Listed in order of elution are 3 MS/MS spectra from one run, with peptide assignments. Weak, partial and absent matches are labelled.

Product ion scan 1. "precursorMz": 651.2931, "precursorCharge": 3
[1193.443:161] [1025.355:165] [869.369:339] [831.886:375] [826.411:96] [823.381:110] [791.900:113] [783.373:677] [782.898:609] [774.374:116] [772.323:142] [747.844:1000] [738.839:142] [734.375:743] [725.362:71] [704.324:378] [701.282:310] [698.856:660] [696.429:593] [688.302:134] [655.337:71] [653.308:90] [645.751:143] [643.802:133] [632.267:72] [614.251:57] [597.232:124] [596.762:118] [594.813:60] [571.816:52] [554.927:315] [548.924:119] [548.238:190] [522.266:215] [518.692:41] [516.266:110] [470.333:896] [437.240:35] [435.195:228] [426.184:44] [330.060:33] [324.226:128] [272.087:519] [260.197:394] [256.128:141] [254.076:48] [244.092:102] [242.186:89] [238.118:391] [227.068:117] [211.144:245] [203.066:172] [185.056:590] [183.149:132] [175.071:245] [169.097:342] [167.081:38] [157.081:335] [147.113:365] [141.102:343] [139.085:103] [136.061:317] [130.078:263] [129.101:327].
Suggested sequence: DSSPASGTDRDS[+79.9663]PEPLLK (fairly confident); else DSSPASGT[+79.9663]DRDSPEPLLK (doubtful)
Mods: phosphorylation on S12; Calculated mass: 1950.8572 Da; Precursor mass error: +0.1 ppm; Precursor neutral mass: 1950.857 Da
Interpreted peaks (best match):
129.101  y(1)-H2O
141.102  PA-CO internal
147.113  y(1)
169.097  PA internal
175.071  a(2)
183.149  PL-CO internal
185.056  b(2)-H2O
203.066  b(2)
211.144  PL internal
238.118  SPA-H2O internal
242.186  y(2)-H2O
256.128  SPA internal
260.197  y(2)
272.087  b(3)-H2O
324.226  PLL internal
437.240  PEPL internal
470.333  y(4)
554.927  y(15) 3+
655.337  y(12)-H3PO4 2+
696.429  y(6)
698.856  y(13)-H3PO4 2+
704.324  y(12) 2+
734.375  y(14)-H3PO4 2+
738.839  y(13)-H2O 2+
747.844  y(13) 2+
782.898  y(15)-H3PO4 2+
823.381  y(15)-NH3 2+
826.411  y(16)-H3PO4 2+
831.886  y(15) 2+

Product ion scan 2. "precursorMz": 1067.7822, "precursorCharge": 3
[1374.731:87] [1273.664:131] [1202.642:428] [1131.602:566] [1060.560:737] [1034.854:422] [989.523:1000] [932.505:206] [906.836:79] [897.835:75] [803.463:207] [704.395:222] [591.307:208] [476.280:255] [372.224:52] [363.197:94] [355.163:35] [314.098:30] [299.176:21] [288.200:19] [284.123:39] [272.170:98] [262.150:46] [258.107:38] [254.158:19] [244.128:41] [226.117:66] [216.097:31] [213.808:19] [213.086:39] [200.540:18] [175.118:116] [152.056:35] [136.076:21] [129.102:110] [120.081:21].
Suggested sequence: ES[+79.9663]DVGSHDSTDSQSDAETAAAAGEVLDLTSR (doubtful); else ESDVGS[+79.9663]HDSTDSQSDAETAAAAGEVLDLTSR (doubtful); else ESDVGSHDS[+79.9663]TDSQSDAETAAAAGEVLDLTSR (doubtful); else ESDVGSHDSTDSQS[+79.9663]DAETAAAAGEVLDLTSR (doubtful)
Precursor neutral mass: 3200.325 Da
Interpreted peaks (best match):
175.118  y(1)
216.097  SQ internal
226.117  VGS-H2O internal
244.128  VGS internal
258.107  AGE internal
262.150  y(2)
314.098  b(3)-H3PO4
363.197  y(3)
476.280  y(4)
591.307  y(5)
704.395  y(6)
803.463  y(7)
932.505  y(8)
989.523  y(9)
1060.560  y(10)
1131.602  y(11)
1202.642  y(12)
1273.664  y(13)
1374.731  y(14)

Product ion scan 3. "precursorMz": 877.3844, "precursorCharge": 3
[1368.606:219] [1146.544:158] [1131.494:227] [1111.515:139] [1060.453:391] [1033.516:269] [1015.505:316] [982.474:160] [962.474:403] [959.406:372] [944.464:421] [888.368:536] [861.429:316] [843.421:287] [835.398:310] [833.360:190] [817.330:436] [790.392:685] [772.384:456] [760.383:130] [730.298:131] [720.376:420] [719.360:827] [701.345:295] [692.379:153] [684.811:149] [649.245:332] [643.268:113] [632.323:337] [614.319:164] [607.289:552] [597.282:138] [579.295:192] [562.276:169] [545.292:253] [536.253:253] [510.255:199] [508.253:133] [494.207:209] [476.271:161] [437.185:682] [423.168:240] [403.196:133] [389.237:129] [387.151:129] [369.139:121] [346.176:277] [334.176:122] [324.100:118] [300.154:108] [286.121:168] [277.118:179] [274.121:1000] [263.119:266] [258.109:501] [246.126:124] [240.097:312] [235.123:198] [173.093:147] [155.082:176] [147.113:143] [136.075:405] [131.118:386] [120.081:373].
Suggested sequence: LC[+57.0215]YVALDFEQEMATAASSS[+79.9663]SLEK (fairly confident); else LC[+57.0215]YVALDFEQEMATAASSSS[+79.9663]LEK (doubtful)
Mods: carbamidomethylation on C2 and phosphorylation on S19; Calculated mass: 2629.1329 Da; Precursor mass error: -0.6 ppm; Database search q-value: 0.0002; Precursor neutral mass: 2629.131 Da
Interpreted peaks (best match):
120.081  immonium F
136.075  immonium Y
147.113  y(1)
155.082  AT-H2O internal
173.093  AT internal
240.097  EQ-H2O internal
246.126  a(2)
258.109  EQ internal
274.121  b(2)
277.118  FE internal
300.154  ALD internal
324.100  C[+57.0215]Y internal
334.176  YVA internal
369.139  EQE-H2O internal
387.151  EQE internal
389.237  y(3)
423.168  C[+57.0215]YV internal
437.185  b(3)
476.271  y(4)
494.207  C[+57.0215]YVA internal
536.253  b(4)
545.292  y(5)-H3PO4
579.295  a(5)
607.289  b(5)
632.323  y(6)-H3PO4
643.268  y(5)
692.379  a(6)
719.360  y(7)-H3PO4
720.376  b(6)
730.298  y(6)
790.392  y(8)-H3PO4
817.330  y(7)
835.398  b(7)
861.429  y(9)-H3PO4
888.368  y(8)
959.406  y(9)
962.474  y(10)-H3PO4
982.474  b(8)
1033.516  y(11)-H3PO4
1060.453  y(10)
1111.515  b(9)
1131.494  y(11)
1368.606  b(11)

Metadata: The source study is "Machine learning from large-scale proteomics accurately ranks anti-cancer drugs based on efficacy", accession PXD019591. The sample was obtained from Homo sapiens. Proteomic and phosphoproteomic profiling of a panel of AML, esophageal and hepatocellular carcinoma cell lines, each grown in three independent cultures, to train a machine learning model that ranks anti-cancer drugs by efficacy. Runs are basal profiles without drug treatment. Digestion protease: trypsin. Note that the instrument was Q Exactive Plus.